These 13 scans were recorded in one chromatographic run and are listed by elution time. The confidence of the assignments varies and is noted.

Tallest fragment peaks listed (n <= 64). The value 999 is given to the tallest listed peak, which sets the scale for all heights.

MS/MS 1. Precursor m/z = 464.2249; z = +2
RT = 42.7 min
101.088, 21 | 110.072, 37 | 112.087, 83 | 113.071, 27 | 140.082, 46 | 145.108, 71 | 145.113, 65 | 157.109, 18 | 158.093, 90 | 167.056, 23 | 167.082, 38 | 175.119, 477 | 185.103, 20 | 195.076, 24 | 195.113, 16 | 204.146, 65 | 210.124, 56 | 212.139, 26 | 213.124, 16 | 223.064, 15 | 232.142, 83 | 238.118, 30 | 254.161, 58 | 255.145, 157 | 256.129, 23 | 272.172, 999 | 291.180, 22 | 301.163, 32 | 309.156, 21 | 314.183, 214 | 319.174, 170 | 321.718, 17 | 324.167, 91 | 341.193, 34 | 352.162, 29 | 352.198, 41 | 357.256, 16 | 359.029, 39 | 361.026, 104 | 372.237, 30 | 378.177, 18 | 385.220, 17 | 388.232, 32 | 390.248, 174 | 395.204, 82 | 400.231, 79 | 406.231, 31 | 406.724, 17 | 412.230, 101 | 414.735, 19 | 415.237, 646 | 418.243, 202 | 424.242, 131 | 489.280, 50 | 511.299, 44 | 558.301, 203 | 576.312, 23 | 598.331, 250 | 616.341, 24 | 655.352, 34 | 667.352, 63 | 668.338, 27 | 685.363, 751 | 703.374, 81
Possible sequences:
#1 (+144.10)-SSVAS(+79.97)PR 99%
Chemical formula: C32[13C]3H63N11[15N]O15P
Source protein: Microtubule-associated protein 2 (Map2, P20357)
Location: 1787-1793
Measured neutral mass: 926.435 Da
Identified fragments:
272.17,y2
415.24,parent-H3PO4++
175.12,y1
598.33,y6-H3PO4
558.30,b5-H3PO4
418.24,b3
390.25,a3
319.17,b2
255.15,y2-NH3
412.23,y4-H3PO4
158.09,y1-NH3
112.09,imm. R-NH3
232.14,b1
400.23,b3-H2O
145.11,intact tag
204.15,a1
254.16,y2-H2O
489.28,b4
511.30,y5-H3PO4
341.19,y3-H3PO4
655.35,b6-H3PO4
301.16,b2-H2O
291.18,a2
157.11,y1-H2O

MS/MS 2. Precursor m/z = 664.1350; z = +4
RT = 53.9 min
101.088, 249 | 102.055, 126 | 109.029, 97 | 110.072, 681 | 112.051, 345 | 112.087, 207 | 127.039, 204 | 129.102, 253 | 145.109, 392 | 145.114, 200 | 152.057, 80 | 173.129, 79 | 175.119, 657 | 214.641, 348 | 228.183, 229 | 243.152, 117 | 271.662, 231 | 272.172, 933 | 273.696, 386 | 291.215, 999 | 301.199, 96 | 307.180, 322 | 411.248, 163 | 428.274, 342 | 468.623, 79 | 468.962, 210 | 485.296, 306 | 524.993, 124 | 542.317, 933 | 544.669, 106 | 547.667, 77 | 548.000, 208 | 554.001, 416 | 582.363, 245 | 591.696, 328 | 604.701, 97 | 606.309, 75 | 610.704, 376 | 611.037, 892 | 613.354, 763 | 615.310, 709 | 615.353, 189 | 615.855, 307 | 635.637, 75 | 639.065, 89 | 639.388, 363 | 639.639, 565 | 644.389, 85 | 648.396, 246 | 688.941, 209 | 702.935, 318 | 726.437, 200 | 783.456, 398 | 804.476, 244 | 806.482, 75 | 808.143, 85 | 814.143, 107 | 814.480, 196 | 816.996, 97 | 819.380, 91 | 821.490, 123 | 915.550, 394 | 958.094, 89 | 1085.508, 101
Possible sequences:
#1 (+144.10)-K(+144.10)K(+144.10)SSS(+79.97)EAK(+144.10)PASLGLAGGHK(+144.10) 30%
#2 (+144.10)-K(+144.10)K(+144.10)SS(+79.97)SEAK(+144.10)PASLGLAGGHK(+144.10) 30%
#3 (+144.10)-K(+144.10)K(+144.10)S(+79.97)SSEAK(+144.10)PASLGLAGGHK(+144.10) 30%
#4 none of these 10%
Source protein: Protein capicua homolog (Cic, Q924A2)
Location: 1182-1200
Measured neutral mass: 2652.511 Da
Identified fragments under the best match:
291.22,y1
542.32,y4
613.35,y5
110.07,imm. H
639.64,parent-H3PO4++++
783.46,y7
915.55,b13-H3PO4++
145.11,intact tag
214.64,y2++
428.27,y2
307.18,y5++
702.94,b8-H3PO4++
485.30,y3
271.66,y4++
726.44,y6
411.25,y2-NH3
102.06,imm. E
243.15,y3++

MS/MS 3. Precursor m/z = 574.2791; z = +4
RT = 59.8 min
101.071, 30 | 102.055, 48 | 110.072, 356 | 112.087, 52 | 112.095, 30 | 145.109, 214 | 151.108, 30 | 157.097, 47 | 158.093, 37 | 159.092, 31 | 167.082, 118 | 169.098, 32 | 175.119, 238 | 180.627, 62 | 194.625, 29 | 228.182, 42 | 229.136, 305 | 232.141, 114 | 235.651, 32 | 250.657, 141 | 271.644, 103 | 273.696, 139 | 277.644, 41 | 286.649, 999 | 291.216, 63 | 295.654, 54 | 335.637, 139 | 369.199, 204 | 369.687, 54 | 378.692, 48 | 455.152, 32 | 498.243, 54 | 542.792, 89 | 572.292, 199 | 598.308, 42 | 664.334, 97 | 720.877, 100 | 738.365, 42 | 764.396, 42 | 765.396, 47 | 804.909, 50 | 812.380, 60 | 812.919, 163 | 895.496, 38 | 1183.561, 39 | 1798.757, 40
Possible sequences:
#1 (+144.10)-RSS(+79.97)DPSLNEK(+144.10)WQEHGR 85%
#2 (+144.10)-RS(+79.97)SDPSLNEK(+144.10)WQEHGR 15%
Chemical formula: C88[13C]6H149N30[15N]2O33P
Source protein: Phosphatidylinositol-3,5-bisphosphate 3-phosphatase MTMR3 (Mtmr3, Q8K296)
Location: 631-646
Measured neutral mass: 2293.087 Da
Identified fragments under the best match:
286.65,b4-H3PO4++
110.07,imm. H
229.14,b3-H3PO4++
175.12,y1
145.11,intact tag
369.20,y3
572.29,b4-H3PO4
812.92,y12++
335.64,b4++
232.14,y2
720.88,y10++
664.33,y9++
542.79,y7++
812.38,y6
498.24,y4
112.09,imm. R-NH3
378.69,b6-H3PO4++
102.06,imm. E
764.40,y11++
598.31,y8-H2O++
158.09,y1-NH3
159.09,imm. W
151.11,b1++
101.07,imm. Q
194.63,b2++

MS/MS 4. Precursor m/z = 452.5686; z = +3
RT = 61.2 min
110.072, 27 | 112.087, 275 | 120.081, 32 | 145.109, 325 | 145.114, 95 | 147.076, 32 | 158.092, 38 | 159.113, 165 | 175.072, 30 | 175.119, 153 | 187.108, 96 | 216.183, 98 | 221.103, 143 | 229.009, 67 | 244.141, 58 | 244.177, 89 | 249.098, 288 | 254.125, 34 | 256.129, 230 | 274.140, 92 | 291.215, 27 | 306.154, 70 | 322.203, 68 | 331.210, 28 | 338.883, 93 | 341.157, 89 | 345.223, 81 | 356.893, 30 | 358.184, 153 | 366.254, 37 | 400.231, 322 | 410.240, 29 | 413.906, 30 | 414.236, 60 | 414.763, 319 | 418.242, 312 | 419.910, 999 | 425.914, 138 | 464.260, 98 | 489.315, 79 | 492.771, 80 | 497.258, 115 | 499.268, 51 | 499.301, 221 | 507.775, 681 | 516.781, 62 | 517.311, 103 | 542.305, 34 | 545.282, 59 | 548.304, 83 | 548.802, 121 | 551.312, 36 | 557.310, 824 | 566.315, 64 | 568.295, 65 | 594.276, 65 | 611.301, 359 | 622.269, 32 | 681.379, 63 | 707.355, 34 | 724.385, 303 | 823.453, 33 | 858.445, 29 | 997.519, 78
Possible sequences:
#1 (+144.10)-VSSVLNRNS(+79.97)R 99%
Chemical formula: C49[13C]3H95N19[15N]O20P
Source protein: Nuclear receptor 2C2-associated protein (Nr2c2ap, Q3TV70)
Location: 14-23
Measured neutral mass: 1354.684 Da
Identified fragments:
419.91,parent-H3PO4+++
507.78,y9-H3PO4++
145.11,intact tag
400.23,b3-H2O
418.24,b3
112.09,imm. R-NH3
256.13,internal-SSV-H2O
499.30,b4-H2O
175.12,y1
358.18,y3-H3PO4
517.31,b4
464.26,y8-H3PO4++
216.18,a1
274.14,internal-SSV
244.18,b1
489.32,a4
414.24,internal-SVLN
244.14,y2-H3PO4
158.09,y1-NH3
542.31,b9-H3PO4++
331.21,b2

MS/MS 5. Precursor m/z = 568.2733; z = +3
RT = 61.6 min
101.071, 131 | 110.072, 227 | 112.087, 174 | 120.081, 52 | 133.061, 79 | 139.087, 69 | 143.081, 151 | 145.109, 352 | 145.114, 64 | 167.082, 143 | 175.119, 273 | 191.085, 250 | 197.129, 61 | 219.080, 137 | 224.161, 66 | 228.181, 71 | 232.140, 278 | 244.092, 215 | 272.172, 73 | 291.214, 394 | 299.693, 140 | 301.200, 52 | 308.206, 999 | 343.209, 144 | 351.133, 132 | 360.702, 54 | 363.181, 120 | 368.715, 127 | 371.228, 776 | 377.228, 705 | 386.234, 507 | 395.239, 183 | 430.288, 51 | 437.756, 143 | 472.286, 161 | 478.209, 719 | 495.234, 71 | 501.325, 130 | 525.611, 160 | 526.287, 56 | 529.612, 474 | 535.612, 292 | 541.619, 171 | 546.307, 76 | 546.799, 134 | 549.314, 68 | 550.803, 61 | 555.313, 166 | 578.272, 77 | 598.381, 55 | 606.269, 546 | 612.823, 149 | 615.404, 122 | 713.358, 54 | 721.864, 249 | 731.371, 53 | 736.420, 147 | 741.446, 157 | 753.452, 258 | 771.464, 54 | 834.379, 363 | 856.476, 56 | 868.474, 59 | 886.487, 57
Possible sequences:
#1 (+144.10)-SMDQLDSS(+79.97)PARK(+144.10) 90%
#2 (+144.10)-SMDQLDS(+79.97)SPARK(+144.10) 5%
Chemical formula: C61[13C]6H116N19[15N]2O26PS
Source protein: Kinetochore-associated protein DSN1 homolog (Dsn1, Q9CYC5)
Location: 324-335
Measured neutral mass: 1701.798 Da
Identified fragments under the best match:
308.21,y4++
478.21,b3
606.27,b4
386.23,y6-H3PO4++
291.21,y1
834.38,b6
145.11,intact tag
535.61,parent-H3PO4+++
232.14,b1
112.09,imm. R-NH3
299.69,y4-NH3++
101.07,imm. Q
501.33,y3-NH3
615.40,y4
363.18,b2
578.27,a4
224.16,y2++
886.49,y7-H3PO4
598.38,y4-NH3
771.46,y6-H3PO4
430.29,y2-NH3

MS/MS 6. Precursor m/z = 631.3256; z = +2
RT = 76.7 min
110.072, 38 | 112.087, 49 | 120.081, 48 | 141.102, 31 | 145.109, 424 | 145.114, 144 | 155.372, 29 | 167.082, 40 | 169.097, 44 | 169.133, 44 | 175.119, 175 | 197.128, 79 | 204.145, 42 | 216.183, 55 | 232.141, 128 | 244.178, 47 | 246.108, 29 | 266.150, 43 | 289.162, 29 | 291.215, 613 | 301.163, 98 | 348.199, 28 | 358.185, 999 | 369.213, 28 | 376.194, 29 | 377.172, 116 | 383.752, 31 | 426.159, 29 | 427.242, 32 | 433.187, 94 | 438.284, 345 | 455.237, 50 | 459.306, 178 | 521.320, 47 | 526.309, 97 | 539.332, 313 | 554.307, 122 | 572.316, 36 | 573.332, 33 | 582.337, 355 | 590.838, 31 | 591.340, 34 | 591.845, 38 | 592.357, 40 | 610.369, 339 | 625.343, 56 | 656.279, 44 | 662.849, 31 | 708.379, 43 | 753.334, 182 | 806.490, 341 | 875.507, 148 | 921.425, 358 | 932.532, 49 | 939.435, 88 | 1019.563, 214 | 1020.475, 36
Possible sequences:
#1 (+144.10)-SGS(+79.97)PVATFK(+144.10) 99%
Chemical formula: C48[13C]6H89N12[15N]2O18P
Source protein: Glutamate-rich WD repeat-containing protein 1 (Grwd1, Q810D6)
Location: 342-350
Measured neutral mass: 1260.637 Da
Identified fragments:
358.19,b3-H3PO4
291.22,y1
145.11,intact tag
582.34,parent-H3PO4++
438.28,y2
806.49,y6
610.37,y4
539.33,y3
875.51,y7-H3PO4
232.14,b1
554.31,b5-H3PO4
197.13,internal-PV
625.34,b6-H3PO4
455.24,b4-H3PO4
932.53,y8-H3PO4
120.08,imm. F
521.32,y3-H2O
169.13,internal-PV-CO
204.15,a1
592.36,y4-H2O
289.16,b2
369.21,internal-PVAT

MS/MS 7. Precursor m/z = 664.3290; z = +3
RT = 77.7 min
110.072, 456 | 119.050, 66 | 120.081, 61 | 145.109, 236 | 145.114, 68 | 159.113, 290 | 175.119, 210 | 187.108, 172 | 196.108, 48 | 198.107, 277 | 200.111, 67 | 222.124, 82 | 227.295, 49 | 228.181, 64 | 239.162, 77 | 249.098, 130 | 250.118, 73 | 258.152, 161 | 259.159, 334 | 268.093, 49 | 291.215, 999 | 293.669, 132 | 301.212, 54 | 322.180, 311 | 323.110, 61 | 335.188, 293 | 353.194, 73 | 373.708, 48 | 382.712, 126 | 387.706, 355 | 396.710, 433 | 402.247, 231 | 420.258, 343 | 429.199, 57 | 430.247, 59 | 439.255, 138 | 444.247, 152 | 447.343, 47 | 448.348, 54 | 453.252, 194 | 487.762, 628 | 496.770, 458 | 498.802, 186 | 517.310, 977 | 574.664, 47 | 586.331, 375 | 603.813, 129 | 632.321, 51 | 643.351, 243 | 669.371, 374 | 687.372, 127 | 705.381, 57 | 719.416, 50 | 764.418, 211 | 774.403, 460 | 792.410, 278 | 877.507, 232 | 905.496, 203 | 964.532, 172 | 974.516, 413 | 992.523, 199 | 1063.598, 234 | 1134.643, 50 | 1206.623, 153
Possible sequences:
#1 (+144.10)-RPYGSSLSVDTS(+79.97)PEK(+144.10) 98%
Chemical formula: C77[13C]6H136N21[15N]2O31P
Source protein: USP6 N-terminal-like protein (Usp6nl, Q80XC3)
Location: 658-672
Measured neutral mass: 1989.965 Da
Identified fragments:
291.22,y1
517.31,y3
487.76,b8-H2O++
774.40,b6-H2O
496.77,b8++
396.71,b6++
974.52,b8-H2O
586.33,y4-H3PO4
387.71,b6-H2O++
420.26,y2
259.16,y3++
159.11,internal-SV-CO
792.41,b6
145.11,intact tag
877.51,a7
402.25,y2-H2O
764.42,a6
905.50,b7
992.52,b8
453.25,b7++
964.53,a8
187.11,internal-SV
1206.62,b10
444.25,b7-H2O++
293.67,y4-H3PO4++
603.81,b10++
687.37,b5-H2O
353.19,b5++
705.38,b5
301.21,b1

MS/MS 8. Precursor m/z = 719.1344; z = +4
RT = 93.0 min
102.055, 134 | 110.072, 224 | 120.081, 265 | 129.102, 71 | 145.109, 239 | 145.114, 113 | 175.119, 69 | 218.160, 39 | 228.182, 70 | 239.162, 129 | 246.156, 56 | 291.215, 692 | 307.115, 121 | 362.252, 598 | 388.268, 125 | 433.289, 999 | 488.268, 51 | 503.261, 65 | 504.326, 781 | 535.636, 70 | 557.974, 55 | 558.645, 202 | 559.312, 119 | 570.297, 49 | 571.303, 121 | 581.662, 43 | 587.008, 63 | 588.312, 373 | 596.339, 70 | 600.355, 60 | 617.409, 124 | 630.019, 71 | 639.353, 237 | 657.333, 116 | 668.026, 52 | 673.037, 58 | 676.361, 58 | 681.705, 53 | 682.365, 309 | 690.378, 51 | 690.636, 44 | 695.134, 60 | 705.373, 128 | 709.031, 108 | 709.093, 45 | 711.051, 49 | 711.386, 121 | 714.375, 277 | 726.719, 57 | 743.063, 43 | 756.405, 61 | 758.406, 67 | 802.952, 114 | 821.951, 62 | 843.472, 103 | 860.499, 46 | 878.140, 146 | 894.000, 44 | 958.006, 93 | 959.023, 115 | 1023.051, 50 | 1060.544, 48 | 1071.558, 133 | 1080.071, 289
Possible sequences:
#1 (+144.10)-TLNDK(+144.10)TENQK(+144.10)S(+79.97)LEENLAAAK(+144.10) 95%
Chemical formula: C108[13C]12H206N31[15N]4O43P
Source protein: Leucine zipper transcription factor-like protein 1 (Lztfl1, Q9JHQ5)
Location: 225-244
Measured neutral mass: 2872.508 Da
Identified fragments:
433.29,y3
504.33,y4
291.22,y1
362.25,y2
588.31,b4
1080.07,b15-H3PO4++
145.11,intact tag
102.06,imm. E
617.41,y5
802.95,b10++
535.64,b10+++
246.16,b1
1023.05,b14-H3PO4++
570.30,b4-H2O
894.00,b12-H3PO4++
218.16,a1

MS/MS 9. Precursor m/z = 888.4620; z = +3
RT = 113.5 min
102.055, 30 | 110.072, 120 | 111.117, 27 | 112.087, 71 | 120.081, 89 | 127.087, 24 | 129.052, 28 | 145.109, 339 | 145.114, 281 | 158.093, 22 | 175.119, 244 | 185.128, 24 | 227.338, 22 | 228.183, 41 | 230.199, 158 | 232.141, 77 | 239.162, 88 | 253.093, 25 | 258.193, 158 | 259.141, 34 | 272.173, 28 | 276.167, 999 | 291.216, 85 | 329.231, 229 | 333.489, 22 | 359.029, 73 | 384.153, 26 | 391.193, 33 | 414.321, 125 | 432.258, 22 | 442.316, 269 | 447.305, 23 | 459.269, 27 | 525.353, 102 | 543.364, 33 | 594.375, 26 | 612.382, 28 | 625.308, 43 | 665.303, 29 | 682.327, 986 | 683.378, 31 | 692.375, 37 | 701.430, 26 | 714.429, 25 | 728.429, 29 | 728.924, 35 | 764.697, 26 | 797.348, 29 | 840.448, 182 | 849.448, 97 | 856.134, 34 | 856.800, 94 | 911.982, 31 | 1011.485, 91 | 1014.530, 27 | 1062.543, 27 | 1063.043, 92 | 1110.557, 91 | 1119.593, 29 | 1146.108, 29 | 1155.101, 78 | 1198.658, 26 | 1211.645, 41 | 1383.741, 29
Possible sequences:
#1 (+144.10)-IALTS(+79.97)NASLGEK(+144.10)VTLDGPHDTR 60%
#2 (+144.10)-IALTSNAS(+79.97)LGEK(+144.10)VTLDGPHDTR 35%
Source protein: Receptor-transporting protein 4 (Rtp4, Q9ER80)
Location: 134-155
Measured neutral mass: 2662.364 Da
Identified fragments under the best match:
276.17,y2
682.33,y6
145.11,intact tag
442.32,b3
175.12,y1
329.23,b2
230.20,a1
258.19,b1
414.32,a3
110.07,imm. H
525.35,b4-H2O
1110.56,y10
1011.49,y9
112.09,imm. R-NH3
625.31,y5
728.92,b12-H3PO4++ isotope
259.14,y2-NH3
543.36,b4
391.19,y3
911.98,y16-NH3++
102.06,imm. E
665.30,y6-NH3
797.35,y7
728.43,b12-H3PO4++
612.38,b5-H3PO4
1062.54,y19-H3PO4++
459.27,internal-GEK(+144.10)
253.09,internal-HD
185.13,internal-AL
158.09,y1-NH3

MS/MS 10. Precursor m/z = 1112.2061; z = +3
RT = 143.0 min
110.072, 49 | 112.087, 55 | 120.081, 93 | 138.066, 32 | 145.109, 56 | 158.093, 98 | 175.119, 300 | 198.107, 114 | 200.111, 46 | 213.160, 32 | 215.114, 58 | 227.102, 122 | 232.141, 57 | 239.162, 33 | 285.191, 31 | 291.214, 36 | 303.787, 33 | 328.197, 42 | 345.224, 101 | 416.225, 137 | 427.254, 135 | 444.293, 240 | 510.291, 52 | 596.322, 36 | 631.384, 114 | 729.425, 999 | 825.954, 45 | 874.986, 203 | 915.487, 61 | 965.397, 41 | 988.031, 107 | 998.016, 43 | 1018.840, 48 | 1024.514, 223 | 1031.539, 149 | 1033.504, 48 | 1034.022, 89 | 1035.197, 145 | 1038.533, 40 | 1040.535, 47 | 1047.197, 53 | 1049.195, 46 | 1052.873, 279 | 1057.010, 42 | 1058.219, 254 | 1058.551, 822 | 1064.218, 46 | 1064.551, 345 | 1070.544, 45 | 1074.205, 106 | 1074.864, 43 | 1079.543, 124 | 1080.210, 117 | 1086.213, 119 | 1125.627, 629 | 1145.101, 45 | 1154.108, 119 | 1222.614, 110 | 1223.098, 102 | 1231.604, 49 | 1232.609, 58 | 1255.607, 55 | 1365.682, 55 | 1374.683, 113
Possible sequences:
#1 (+144.10)-RGS(+79.97)MNNEM(+15.99)LSPEVGPVRDPLADGVEVLGR 55%
#2 (+144.10)-RGS(+79.97)M(+15.99)NNEMLSPEVGPVRDPLADGVEVLGR 20%
#3 (+144.10)-RGSM(+15.99)NNEMLS(+79.97)PEVGPVRDPLADGVEVLGR 15%
Source protein: Membrane-associated phosphatidylinositol transfer protein 1 (Pitpnm1, O35954)
Location: 591-619
Measured neutral mass: 3333.596 Da
Identified fragments under the best match:
729.43,y7
1125.63,y11
175.12,y1
444.29,y4
874.99,y17++
1031.54,y20++
427.25,b3-H3PO4
1079.54,parent-H3PO4+++
227.10,internal-PE
988.03,y19++
345.22,y3
158.09,y1-NH3
915.49,y9
215.11,y2-NH3
232.14,y2
145.11,intact tag
112.09,imm. R-NH3
328.20,y3-NH3
213.16,internal-VL

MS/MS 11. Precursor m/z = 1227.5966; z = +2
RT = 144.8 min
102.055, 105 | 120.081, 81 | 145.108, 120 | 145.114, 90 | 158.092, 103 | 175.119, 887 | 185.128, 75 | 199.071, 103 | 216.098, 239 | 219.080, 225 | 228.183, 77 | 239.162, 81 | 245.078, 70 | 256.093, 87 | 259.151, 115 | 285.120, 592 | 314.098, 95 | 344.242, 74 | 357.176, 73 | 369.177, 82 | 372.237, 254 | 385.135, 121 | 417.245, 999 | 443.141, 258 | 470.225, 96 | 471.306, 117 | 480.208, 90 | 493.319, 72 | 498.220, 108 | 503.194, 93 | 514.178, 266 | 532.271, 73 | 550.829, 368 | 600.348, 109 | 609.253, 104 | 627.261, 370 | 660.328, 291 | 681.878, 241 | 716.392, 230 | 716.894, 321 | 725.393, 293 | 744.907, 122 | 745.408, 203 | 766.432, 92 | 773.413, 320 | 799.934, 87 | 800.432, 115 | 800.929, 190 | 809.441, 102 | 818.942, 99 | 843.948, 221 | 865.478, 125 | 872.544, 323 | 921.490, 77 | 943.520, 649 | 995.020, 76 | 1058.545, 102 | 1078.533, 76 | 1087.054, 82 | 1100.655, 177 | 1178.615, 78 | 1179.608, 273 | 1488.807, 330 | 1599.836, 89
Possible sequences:
#1 (+144.10)-NIVEK(+144.10)IDFDSVSSIM(+15.99)ASS(+79.97)Q 35%
#2 (+144.10)-NIVEK(+144.10)IDFDS(+79.97)VSSIM(+15.99)ASSQ 30%
#3 (+144.10)-NIVEK(+144.10)IDFDSVS(+79.97)SIM(+15.99)ASSQ 25%
Source protein: Eukaryotic translation initiation factor 3 subunit K (Eif3k, Q9DBZ5)
Location: 200-218
Measured neutral mass: 2453.179 Da
Identified fragments under the best match:
872.54,b5
716.89,b10-H2O++ isotope
725.39,b10++
372.24,b2
681.88,b9++
216.10,y2-H3PO4
716.39,b10-H2O++
1100.66,b7
145.11,intact tag
471.31,b3
259.15,b1
600.35,b4
102.06,imm. E
809.44,b12-H2O++
120.08,imm. F
344.24,a2

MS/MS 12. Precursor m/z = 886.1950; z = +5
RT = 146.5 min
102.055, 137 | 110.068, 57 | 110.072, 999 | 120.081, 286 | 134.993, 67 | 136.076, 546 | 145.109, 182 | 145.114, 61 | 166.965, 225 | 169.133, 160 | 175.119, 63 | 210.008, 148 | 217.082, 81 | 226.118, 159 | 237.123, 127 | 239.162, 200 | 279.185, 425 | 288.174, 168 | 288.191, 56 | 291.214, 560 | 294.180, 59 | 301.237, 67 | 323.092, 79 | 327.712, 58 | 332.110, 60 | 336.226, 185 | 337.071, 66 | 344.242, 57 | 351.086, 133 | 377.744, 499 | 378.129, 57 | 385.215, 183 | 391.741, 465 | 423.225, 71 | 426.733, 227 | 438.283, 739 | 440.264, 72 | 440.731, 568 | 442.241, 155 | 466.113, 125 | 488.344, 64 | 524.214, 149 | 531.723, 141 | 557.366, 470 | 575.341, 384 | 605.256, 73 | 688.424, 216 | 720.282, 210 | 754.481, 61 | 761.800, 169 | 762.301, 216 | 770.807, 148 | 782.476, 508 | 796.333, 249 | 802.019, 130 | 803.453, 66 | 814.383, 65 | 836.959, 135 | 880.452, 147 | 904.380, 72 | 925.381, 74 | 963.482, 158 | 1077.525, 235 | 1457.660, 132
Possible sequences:
#1 (+144.10)-AK(+144.10)S(+79.97)PQPPVEEEDEHFDDTVVC(+57.02)LDTY(+79.97)NC(+57.02)DLHFK(+144.10) 45%
#2 (+144.10)-AK(+144.10)S(+79.97)PQPPVEEEDEHFDDT(+79.97)VVC(+57.02)LDTYNC(+57.02)DLHFK(+144.10) 25%
#3 (+144.10)-AK(+144.10)S(+79.97)PQPPVEEEDEHFDDTVVC(+57.02)LDT(+79.97)YNC(+57.02)DLHFK(+144.10) 20%
Source protein: Heterogeneous nuclear ribonucleoprotein U (Hnrnpu, Q8VEK3)
Location: 245-276
Measured neutral mass: 4425.939 Da
Identified fragments under the best match:
110.07,imm. H
438.28,y2
440.73,b5++
291.21,y1
136.08,imm. Y
782.48,b5-H3PO4
557.37,b3-H3PO4
391.74,b5-H3PO4++
279.19,b3-H3PO4++
575.34,y3
120.08,imm. F
1077.53,y7
688.42,y4
145.11,intact tag
288.17,y3++
226.12,internal-PQ
963.48,y6
880.45,b5
102.06,imm. E
217.08,internal-DT
440.26,b6-H3PO4++
423.23,internal-PPVE
803.45,y5
488.34,b2
332.11,internal-DDT
294.18,internal-PPV
327.71,b4-H3PO4++
378.13,internal-FDD

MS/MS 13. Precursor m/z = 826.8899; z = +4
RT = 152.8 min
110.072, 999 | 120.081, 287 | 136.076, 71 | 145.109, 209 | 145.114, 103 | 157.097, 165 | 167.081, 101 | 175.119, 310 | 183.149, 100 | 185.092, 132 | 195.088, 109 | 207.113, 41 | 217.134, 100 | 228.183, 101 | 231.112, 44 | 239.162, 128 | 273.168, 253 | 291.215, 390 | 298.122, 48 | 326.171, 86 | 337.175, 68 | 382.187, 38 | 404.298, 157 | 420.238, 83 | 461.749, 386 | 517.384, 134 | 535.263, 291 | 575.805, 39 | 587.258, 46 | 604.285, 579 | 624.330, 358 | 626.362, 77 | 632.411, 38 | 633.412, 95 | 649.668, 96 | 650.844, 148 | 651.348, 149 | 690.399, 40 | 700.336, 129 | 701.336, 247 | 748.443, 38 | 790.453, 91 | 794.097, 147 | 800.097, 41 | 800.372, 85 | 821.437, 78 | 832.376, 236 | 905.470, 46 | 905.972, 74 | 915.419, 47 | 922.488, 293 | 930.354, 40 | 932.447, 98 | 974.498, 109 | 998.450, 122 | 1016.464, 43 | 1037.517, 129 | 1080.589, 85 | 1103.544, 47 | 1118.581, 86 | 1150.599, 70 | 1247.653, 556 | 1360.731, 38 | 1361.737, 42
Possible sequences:
#1 (+144.10)-QFDS(+79.97)PMPSPFHGGSFTLPLDTMK(+144.10)NER 99%
Chemical formula: C138[13C]6H219N36[15N]2O45PS2
Source protein: Microtubule-associated protein 2 (Map2, P20357)
Location: 306-331
Measured neutral mass: 3303.530 Da
Identified fragments:
110.07,imm. H
604.29,b4-H3PO4
1247.65,y9
461.75,y6++
624.33,y9++
175.12,y1
922.49,y6
535.26,b3
120.08,imm. F
273.17,b1
701.34,b5-H3PO4
832.38,b6-H3PO4
145.11,intact tag
157.10,internal-PS-CO
185.09,internal-PS
1037.52,y7
195.09,internal-HG
167.08,internal-PS-H2O
649.67,y16+++
326.17,internal-PLD
420.24,b2
821.44,y5
905.97,y15++ isotope
1150.60,y8
905.47,y15++
1016.46,b8-H3PO4
1361.74,y10 isotope
690.40,y4
930.35,b6
575.81,y8++
1360.73,y10
382.19,internal-PFH

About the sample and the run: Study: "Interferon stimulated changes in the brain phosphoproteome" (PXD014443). The sample material stems from Mus musculus. Urea/thiourea lysis, reduction/alkylation, trypsin digestion, 4-plex iTRAQ labelling, phosphopeptide enrichment into single, multi and non-phosphorylated pools, offline HILIC fractionation (10 fractions), DDA on Q Exactive Plus. The sample: material: primary astrocytes; extract: singly phosphorylated peptides; fraction: 2. Digest: trypsin.